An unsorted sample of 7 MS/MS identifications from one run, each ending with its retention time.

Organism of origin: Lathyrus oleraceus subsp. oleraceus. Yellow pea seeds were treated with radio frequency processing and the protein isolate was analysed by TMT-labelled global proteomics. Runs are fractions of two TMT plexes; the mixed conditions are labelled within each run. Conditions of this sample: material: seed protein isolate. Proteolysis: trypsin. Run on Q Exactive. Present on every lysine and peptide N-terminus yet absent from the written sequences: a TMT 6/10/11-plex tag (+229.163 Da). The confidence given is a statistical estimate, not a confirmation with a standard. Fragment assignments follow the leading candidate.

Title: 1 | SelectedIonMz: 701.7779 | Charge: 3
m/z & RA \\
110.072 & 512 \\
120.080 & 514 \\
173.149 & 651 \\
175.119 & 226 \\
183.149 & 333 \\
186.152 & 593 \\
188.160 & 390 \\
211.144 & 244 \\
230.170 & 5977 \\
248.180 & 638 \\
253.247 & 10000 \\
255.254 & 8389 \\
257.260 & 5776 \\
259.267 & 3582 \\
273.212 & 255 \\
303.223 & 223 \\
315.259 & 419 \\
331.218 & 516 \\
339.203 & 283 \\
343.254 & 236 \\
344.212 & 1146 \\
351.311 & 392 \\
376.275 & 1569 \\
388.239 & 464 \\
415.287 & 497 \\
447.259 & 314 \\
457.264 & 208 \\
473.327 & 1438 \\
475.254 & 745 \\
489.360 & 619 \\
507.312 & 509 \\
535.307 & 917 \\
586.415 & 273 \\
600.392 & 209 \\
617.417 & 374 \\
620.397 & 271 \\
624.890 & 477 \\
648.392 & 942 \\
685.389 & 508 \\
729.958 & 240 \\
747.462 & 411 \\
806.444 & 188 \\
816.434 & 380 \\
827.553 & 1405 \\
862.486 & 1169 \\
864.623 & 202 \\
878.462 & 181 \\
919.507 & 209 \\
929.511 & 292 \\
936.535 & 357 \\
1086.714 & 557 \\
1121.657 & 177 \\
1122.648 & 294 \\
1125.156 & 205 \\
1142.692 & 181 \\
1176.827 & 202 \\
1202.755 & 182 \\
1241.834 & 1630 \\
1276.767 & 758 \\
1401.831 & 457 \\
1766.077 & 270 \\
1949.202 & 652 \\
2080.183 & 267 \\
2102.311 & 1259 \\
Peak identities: 376.275 = y1, 489.360 = y2, 617.417 = y3, 827.553 = y5, 1241.834 = y7, 331.218 = b1, 388.239 = b2, 535.307 = b3, 648.392 = b4, 747.462 = b5, 862.486 = b6, 919.507 = b7, 1276.767 = b8, 600.392 = y3-NH3, 303.223 = a1, 507.312 = a3, 620.397 = a4, 120.080 = imm. F, 230.170 = tag ion
Possible sequences:
* TGFLVDGKPIQLK (0.99)
RT (min): 62.2

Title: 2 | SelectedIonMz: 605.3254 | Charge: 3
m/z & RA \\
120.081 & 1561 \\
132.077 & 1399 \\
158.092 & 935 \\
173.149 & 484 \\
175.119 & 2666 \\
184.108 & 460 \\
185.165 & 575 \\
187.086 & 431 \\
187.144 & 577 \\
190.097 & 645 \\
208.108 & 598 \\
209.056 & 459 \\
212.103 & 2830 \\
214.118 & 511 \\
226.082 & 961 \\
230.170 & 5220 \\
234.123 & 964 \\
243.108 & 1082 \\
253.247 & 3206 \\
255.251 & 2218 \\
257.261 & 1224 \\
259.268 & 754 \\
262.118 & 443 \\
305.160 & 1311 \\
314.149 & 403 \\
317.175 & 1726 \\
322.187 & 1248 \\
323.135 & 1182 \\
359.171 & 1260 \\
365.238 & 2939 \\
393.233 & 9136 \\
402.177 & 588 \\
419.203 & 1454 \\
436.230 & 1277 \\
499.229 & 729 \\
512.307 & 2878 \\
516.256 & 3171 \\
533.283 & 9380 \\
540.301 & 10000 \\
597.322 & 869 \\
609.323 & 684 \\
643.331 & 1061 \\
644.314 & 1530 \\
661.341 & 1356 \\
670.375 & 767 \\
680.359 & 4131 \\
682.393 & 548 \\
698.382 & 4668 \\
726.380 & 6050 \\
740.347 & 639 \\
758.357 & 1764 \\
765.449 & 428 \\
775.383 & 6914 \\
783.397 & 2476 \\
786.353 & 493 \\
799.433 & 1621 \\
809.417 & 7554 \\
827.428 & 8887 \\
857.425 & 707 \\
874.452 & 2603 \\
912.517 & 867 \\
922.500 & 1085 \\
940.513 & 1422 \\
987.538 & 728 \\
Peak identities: 175.119 = y1, 322.187 = y2, 436.230 = y3, 533.283 = y4, 661.341 = y5, 775.383 = y6, 874.452 = y7, 987.538 = y8, 393.233 = b1, 540.301 = b2, 726.380 = b3, 827.428 = b4, 940.513 = b5, 158.092 = y1-NH3, 305.160 = y2-NH3, 419.203 = y3-NH3, 516.256 = y4-NH3, 644.314 = y5-NH3, 758.357 = y6-NH3, 857.425 = y7-NH3, 809.417 = b4-H2O, 922.500 = b5-H2O, 365.238 = a1, 512.307 = a2, 698.382 = a3, 799.433 = a4, 912.517 = a5, 184.108 = internal PN-CO, 212.103 = internal PN, 214.118 = internal VN, 234.123 = internal NF-CO, 243.108 = internal NQ, 262.118 = internal NF, 359.171 = internal PNF, 120.081 = imm. F, 230.170 = tag ion
Possible sequences:
* YFWTLVNQPNFR (0.99)
RT (min): 75.2

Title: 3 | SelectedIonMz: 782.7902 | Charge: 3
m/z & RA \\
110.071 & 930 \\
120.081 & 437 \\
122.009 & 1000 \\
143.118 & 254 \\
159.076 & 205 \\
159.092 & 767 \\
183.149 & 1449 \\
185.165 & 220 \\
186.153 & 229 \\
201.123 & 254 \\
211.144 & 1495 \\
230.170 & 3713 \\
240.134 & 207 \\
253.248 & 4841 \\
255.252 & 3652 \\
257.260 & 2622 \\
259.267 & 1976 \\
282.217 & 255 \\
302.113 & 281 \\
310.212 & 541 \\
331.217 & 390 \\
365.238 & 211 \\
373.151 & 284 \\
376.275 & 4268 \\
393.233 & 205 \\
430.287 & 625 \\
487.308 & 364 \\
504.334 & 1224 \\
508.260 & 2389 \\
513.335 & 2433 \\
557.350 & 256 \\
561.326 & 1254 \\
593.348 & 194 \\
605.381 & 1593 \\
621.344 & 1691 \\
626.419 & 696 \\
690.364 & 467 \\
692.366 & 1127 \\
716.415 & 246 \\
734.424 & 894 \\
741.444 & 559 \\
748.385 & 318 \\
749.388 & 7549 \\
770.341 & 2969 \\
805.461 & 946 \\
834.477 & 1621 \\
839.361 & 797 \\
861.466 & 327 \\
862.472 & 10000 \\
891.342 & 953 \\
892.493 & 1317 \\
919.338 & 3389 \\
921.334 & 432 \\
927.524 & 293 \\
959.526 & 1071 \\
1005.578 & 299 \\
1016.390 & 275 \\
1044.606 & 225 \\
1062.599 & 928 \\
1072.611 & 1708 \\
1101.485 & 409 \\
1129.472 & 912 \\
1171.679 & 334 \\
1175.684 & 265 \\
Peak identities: 376.275 = y1, 504.334 = y2, 605.381 = y3, 734.424 = y4, 805.461 = y5, 892.493 = y6, 1005.578 = y7, 1062.599 = y8, 1175.684 = y9, 331.217 = b1, 430.287 = b2, 561.326 = b3, 692.366 = b4, 749.388 = b5, 862.472 = b6, 959.526 = b7, 1072.611 = b8, 1171.679 = b9, 487.308 = y2-NH3, 716.415 = y4-H2O, 834.477 = a6, 159.076 = internal SA, 183.149 = internal LP-CO, 201.123 = internal IS, 211.144 = internal LP, 310.212 = internal PLV, 230.170 = tag ion
Possible sequences:
* TVMMGLPLVLGISAETQK (0.99)
RT (min): 90.2

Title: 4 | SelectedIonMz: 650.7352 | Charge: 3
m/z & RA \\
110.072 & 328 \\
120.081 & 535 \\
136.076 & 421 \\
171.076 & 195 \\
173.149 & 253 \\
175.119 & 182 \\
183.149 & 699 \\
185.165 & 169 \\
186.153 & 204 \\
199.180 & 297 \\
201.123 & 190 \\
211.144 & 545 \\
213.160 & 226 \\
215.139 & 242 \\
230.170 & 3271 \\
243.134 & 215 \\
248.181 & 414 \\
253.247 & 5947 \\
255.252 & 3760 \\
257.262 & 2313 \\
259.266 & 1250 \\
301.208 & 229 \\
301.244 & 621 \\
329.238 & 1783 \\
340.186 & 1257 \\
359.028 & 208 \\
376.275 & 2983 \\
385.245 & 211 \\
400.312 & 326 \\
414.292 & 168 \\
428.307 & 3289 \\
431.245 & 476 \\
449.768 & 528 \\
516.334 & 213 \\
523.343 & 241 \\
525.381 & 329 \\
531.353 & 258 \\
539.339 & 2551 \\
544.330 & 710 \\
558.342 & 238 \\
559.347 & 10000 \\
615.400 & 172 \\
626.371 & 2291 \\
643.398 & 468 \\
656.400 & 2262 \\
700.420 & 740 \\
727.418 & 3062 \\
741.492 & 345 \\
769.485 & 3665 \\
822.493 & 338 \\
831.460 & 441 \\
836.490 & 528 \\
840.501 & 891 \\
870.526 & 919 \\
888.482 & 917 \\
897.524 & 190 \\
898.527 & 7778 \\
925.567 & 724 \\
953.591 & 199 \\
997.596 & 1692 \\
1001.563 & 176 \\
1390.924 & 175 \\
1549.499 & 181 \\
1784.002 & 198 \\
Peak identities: 376.275 = y1, 539.339 = y2, 626.371 = y3, 727.418 = y4, 840.501 = y5, 953.591 = y6, 329.238 = b1, 428.307 = b2, 559.347 = b3, 656.400 = b4, 769.485 = b5, 898.527 = b6, 997.596 = b7, 822.493 = y5-H2O, 301.244 = a1, 400.312 = a2, 531.353 = a3, 741.492 = a5, 870.526 = a6, 183.149 = internal PL-CO, 185.165 = internal VL-CO, 211.144 = internal PL, 213.160 = internal VL, 215.139 = internal LT, 243.134 = internal LE, 340.186 = internal PLE, 136.076 = imm. Y, 230.170 = tag ion
Possible sequences:
* VVMPLEVLLTSYK (0.90)
RT (min): 93.7

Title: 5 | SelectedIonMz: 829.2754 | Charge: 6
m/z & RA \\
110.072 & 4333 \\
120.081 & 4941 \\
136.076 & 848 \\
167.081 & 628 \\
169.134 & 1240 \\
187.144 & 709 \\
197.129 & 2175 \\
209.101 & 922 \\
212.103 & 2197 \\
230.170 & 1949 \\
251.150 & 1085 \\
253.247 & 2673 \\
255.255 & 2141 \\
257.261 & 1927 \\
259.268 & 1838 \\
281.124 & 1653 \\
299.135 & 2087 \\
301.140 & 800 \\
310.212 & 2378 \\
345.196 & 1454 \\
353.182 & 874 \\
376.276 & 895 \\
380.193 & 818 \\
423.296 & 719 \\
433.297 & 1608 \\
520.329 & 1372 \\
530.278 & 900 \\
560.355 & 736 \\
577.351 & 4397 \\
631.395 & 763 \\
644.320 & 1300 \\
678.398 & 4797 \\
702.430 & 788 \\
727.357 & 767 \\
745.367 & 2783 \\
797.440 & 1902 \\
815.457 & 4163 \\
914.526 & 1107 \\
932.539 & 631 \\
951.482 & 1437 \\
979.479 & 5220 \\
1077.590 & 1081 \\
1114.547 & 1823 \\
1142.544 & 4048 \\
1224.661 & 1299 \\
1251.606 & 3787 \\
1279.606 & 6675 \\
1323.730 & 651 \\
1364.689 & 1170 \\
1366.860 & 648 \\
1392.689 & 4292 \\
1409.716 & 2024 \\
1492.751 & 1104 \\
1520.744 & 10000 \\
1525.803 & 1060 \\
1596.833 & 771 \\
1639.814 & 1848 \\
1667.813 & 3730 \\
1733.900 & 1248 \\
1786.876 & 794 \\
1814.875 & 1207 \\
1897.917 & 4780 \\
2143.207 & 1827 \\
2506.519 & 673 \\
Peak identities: 376.276 = y1, 433.297 = y2, 520.329 = y3, 577.351 = y4, 678.398 = y5, 815.457 = y6, 914.526 = y7, 1077.590 = y8, 1224.661 = y9, 1323.730 = y10, 1525.803 = y12, 1596.833 = y13, 1733.900 = y14, 345.196 = b1, 530.278 = b3, 644.320 = b4, 745.367 = b5, 979.479 = b7, 1142.544 = b8, 1279.606 = b9, 1392.689 = b10, 1520.744 = b11, 1667.813 = b12, 1814.875 = b13, 797.440 = y6-H2O, 727.357 = b5-H2O, 1897.917 = b14-H2O, 951.482 = a7, 1114.547 = a8, 1251.606 = a9, 1364.689 = a10, 1492.751 = a11, 1639.814 = a12, 1786.876 = a13, 169.134 = internal PV-CO, 197.129 = internal PV, 212.103 = internal PN, 251.150 = internal HL, 281.124 = internal PNS-H2O, 299.135 = internal PNS, 310.212 = internal LPV, 423.296 = internal LPVL, 560.355 = internal PVLLH, 631.395 = internal PVLLHA, 110.072 = imm. H, 120.081 = imm. F, 136.076 = imm. Y, 230.170 = tag ion
Possible sequences:
* DGQNTPHYHLQFFTLEPNSVFLPVLLHAAMVFYVHTGSGK (0.99)
RT (min): 102.0

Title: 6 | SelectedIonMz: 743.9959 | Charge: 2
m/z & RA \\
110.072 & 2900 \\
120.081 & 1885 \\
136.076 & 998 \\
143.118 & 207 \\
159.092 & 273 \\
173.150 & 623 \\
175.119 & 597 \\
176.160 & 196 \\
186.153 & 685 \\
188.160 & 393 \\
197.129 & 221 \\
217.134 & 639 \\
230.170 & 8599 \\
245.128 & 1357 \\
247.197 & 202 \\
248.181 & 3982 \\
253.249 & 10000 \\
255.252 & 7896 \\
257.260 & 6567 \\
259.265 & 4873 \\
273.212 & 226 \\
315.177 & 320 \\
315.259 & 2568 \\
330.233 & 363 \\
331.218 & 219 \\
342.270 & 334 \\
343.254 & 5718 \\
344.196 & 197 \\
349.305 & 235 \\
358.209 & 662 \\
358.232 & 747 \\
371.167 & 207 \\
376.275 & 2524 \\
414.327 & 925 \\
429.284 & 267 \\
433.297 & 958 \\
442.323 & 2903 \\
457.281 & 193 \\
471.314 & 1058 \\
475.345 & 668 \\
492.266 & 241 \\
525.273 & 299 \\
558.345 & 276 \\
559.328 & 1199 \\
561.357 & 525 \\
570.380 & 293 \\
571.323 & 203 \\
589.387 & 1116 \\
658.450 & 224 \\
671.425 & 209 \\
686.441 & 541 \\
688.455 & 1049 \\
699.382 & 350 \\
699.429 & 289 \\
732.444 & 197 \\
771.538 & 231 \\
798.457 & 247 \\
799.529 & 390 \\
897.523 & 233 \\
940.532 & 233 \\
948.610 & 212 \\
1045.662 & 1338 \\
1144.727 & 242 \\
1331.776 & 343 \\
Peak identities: 376.275 = y1, 475.345 = y2, 589.387 = y3, 688.455 = y4, 948.610 = y6, 1045.662 = y7, 1144.727 = y8, 343.254 = b1, 442.323 = b2, 686.441 = b4, 799.529 = b5, 671.425 = y4-NH3, 315.259 = a1, 414.327 = a2, 658.450 = a4, 771.538 = a5, 344.196 = internal VPF, 457.281 = internal VPFI, 571.323 = internal PFIVN, 120.081 = imm. F, 230.170 = tag ion
Possible sequences:
* LVPFIVNVK (0.99)
RT (min): 76.8

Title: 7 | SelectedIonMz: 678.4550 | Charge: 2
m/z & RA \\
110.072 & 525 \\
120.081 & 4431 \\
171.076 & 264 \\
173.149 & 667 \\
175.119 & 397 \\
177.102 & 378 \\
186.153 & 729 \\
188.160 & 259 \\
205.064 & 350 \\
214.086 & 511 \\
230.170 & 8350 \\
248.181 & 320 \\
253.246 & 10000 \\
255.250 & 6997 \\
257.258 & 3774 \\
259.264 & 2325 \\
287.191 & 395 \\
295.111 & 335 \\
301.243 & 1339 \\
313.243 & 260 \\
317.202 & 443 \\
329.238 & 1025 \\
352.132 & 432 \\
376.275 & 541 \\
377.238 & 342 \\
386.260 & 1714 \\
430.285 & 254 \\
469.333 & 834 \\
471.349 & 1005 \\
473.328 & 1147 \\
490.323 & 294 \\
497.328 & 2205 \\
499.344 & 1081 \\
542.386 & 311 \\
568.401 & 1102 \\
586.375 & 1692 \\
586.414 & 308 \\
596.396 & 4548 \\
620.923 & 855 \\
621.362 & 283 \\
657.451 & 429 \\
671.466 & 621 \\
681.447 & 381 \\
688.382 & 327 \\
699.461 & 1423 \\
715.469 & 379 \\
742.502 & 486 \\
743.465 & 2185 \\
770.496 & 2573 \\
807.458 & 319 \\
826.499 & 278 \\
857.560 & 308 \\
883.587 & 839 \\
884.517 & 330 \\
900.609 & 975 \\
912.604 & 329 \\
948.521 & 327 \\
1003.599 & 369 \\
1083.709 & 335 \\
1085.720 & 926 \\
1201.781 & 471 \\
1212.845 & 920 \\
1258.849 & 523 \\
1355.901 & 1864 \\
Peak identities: 473.328 = y2, 586.414 = y3, 657.451 = y4, 857.560 = y6, 329.238 = b1, 386.260 = b2, 499.344 = b3, 586.375 = b4, 699.461 = b5, 770.496 = b6, 883.587 = b7, 620.923 = b8++, 568.401 = y3-H2O, 681.447 = b5-H2O, 301.243 = a1, 471.349 = a3, 671.466 = a5, 742.502 = a6, 1355.901 = precursor, 230.170 = tag ion
Possible sequences:
* VGLSLALKP (0.99)
RT (min): 65.8